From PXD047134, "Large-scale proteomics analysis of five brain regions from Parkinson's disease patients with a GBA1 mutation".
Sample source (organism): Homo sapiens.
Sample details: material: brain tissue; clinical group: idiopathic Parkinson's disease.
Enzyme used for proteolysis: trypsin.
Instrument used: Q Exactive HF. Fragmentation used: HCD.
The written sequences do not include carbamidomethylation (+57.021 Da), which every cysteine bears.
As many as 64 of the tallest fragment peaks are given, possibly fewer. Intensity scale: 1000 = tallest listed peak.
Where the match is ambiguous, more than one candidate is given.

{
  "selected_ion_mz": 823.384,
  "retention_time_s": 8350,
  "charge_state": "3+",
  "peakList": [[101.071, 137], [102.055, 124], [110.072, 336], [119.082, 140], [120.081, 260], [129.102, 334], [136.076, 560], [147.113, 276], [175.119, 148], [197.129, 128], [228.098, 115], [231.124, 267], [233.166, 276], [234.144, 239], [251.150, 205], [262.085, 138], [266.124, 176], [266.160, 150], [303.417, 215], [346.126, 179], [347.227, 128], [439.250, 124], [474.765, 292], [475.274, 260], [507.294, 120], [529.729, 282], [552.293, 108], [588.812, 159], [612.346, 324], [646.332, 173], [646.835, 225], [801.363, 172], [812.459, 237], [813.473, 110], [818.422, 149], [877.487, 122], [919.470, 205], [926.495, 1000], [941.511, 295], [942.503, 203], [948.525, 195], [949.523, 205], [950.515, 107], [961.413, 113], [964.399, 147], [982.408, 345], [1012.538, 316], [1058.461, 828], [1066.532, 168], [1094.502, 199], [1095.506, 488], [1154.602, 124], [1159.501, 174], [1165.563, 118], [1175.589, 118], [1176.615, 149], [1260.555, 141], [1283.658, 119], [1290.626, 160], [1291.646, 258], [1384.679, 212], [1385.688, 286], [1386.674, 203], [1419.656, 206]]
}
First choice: LHFSCSSYLITTPCYSDAFAK
Confidence: fairly high, 90%
Modified residues: only the fixed ones | Chemical formula: C111H162N26O34S2 | Explained intensity: 32% | Source protein: AP-3 complex subunit delta-1 (AP3D1, O14617) | Order taken from the database: L1-H2, F3-Y8, Y15-A20
Peak assignments: 110.072 immonium H, 120.081 immonium F, 129.102 y1-H2O, 136.076 immonium Y, 147.113 y1, 251.150 b2, 529.729 y9²⁺, 801.363 y7, 961.413 y8, 964.399 b8-H2O, 982.408 b8, 1058.461 y9, 1095.506 b9, 1159.501 y10, 1260.555 y11